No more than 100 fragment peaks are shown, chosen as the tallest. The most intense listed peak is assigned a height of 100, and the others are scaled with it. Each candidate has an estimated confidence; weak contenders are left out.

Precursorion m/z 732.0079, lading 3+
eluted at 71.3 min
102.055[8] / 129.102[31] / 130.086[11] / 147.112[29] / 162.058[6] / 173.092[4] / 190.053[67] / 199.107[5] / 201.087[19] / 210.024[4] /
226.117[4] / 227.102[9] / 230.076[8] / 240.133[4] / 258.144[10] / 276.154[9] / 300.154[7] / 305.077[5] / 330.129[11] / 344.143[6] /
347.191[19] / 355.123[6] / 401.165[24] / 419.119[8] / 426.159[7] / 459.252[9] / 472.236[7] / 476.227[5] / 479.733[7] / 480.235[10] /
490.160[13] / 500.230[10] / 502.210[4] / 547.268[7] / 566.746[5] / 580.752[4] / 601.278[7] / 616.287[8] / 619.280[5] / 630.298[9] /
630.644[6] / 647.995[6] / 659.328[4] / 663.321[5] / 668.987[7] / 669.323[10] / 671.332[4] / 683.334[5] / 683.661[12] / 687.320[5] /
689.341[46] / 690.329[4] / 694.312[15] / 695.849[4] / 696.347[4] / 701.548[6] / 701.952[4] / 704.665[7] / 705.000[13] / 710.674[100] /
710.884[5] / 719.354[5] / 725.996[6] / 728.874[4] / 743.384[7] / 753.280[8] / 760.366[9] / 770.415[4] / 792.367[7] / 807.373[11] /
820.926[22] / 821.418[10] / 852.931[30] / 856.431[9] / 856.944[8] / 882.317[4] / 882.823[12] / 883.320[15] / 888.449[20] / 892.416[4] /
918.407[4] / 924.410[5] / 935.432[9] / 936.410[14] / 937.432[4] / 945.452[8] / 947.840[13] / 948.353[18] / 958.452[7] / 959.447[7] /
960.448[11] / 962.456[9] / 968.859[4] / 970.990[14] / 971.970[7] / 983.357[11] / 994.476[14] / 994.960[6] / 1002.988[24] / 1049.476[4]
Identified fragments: 102.055 -> imm(E); 129.102 -> y_1-H2O; 130.086 -> y_1-NH3; 147.112 -> y_1; 162.058 -> a_1; 190.053 -> b_1; 258.144 -> y_2-H2O; 276.154 -> y_2; 300.154 -> int. EAV; 305.077 -> b_2; 330.129 -> int. EAE; 347.191 -> y_3; 355.123 -> b_3-CH4SO; 401.165 -> int. AEAE; 419.119 -> b_3; 426.159 -> b_4-CH4SO; 476.227 -> y_4; 490.160 -> b_4; 547.268 -> y_5; 580.752 -> b_10++; 630.644 -> y_17+++; 668.987 -> y_18+++; 669.323 -> y_18+++ isotope; 694.312 -> y_6; 695.849 -> y_12++; 696.347 -> y_12++ isotope; 710.674 -> precursor-CH4SO+++; 725.996 -> precursor-H2O+++; 760.366 -> y_13++; 820.926 -> y_15-CH4SO++; 852.931 -> y_15++; 888.449 -> y_16++; 918.407 -> y_8-NH3; 924.410 -> b_16++; 935.432 -> y_8; 994.476 -> y_18-NH3++; 1002.988 -> y_18++
Best match: (ac)-M(ox)DNAGKEREAVQLM(ox)AEAEK
Match confidence: confident, 99%
Modified residues: acetylation on the N-terminus, oxidation on M1 and oxidation on M14
Elemental formula: C88H148N26O35S2
Calculated monoisotopic mass: 2193.0042 Da
Precursor mass error: -1.1 ppm
Explained intensity: 53%
Bond coverage: 14 of 18
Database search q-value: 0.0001
Source protein: Beta-soluble NSF attachment protein (NAPB, Q9H115)
Protein's organism: Homo sapiens
Precursor neutral mass: 2193.002 Da

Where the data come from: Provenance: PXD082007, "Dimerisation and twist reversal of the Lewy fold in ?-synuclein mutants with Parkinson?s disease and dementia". The sample was prepared from Homo sapiens. Experimental condition: material: brain; extract: sarkosyl-insoluble fraction; method: label-free LC-MS/MS, Q Exactive Plus. Proteins were digested with trypsin. Precursor fragmentation: HCD.